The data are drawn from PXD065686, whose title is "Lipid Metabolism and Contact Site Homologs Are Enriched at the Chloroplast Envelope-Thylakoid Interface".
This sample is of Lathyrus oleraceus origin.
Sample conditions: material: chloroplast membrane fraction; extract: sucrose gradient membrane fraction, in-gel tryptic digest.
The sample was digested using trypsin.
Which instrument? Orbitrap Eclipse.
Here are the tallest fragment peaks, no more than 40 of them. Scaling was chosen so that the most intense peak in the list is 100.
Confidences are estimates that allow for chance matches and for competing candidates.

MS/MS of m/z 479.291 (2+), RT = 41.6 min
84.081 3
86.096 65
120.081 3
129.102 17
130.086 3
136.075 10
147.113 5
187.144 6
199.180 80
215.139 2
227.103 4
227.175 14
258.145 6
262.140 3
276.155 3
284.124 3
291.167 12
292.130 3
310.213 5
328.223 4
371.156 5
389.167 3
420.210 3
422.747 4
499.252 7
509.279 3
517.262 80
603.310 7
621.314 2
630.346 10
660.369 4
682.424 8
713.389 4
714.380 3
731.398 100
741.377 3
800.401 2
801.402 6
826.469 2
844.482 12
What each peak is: 84.081 immonium K-NH3, 86.096 immonium L/I, 129.102 y1-H2O, 130.086 y1-NH3, 147.113 y1, 199.180 a2, 227.175 b2, 258.145 y2-H2O, 276.155 y2, 422.747 y7++, 660.369 y5, 682.424 b6, 713.389 y6-H2O, 714.380 y6-NH3, 731.398 y6, 844.482 y7
Shortlist:
* LIAIRDEK (0.99)
Modified residues: none
Bond coverage: 5 of 7
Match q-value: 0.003